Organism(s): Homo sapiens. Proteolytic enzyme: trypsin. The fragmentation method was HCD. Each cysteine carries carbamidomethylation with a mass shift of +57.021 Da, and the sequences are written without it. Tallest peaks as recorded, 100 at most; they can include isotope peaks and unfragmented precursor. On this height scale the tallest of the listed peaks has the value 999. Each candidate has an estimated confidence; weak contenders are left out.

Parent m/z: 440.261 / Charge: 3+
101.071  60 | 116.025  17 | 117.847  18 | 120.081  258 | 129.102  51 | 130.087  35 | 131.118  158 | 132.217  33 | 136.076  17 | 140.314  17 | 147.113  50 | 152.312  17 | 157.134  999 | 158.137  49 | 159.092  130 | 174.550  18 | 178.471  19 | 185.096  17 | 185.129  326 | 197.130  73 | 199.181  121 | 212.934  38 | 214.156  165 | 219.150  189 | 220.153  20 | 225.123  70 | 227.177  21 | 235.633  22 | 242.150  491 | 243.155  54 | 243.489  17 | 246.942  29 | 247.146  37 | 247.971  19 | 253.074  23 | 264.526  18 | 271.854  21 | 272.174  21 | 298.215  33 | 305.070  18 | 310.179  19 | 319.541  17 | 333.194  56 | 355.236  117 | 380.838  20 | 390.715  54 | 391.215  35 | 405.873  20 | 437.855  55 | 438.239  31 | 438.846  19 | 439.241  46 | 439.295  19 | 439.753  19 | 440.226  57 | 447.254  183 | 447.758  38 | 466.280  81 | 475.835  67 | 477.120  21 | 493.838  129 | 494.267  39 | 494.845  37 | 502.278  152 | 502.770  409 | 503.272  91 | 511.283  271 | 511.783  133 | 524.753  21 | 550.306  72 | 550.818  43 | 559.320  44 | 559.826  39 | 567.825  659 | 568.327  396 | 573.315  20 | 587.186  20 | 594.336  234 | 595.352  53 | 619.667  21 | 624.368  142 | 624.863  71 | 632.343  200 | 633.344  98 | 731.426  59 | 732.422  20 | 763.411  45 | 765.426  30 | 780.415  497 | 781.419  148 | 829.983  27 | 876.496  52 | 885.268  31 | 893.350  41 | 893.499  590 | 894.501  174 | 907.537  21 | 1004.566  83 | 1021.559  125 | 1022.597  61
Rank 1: ALLQLWQRYK
Confidence: secure
Modifications: none
Formula: C63H99N17O14
Organism: Homo sapiens
Measured neutral mass: 1317.761 Da
Order not fixed by the main ion series: none
Interpreted peaks:
- 147.11: y1+
- 310.18: y2+
- 466.28: y3+
- 594.34: y4+
- 780.42: y5+
- 390.72: y5++
- 893.50: y6+
- 447.25: y6++
- 1021.56: y7+
- 511.28: y7++
- 567.83: y8++
- 624.37: y9++
- 185.13: b2+
- 298.22: b3+
- 129.10: y1-H2O+
- 130.09: y1-NH3+
- 502.77: y7-NH3++
- 157.13: a2+
- 199.18: internal LL-CO
- 214.16: internal LQ-CO
- 227.18: internal LL
- 242.15: internal LQ
- 355.24: internal LLQ
- 101.07: imm Q
- 136.08: imm Y
- 159.09: imm W
- 158.14: a2+ isotope
- 243.16: internal LQ isotope
- 391.22: y5++ isotope
- 447.76: y6++ isotope
- 503.27: y7-NH3++ isotope
- 511.78: y7++ isotope
- 568.33: y8++ isotope
- 624.86: y9++ isotope
- 781.42: y5+ isotope
- 894.50: y6+ isotope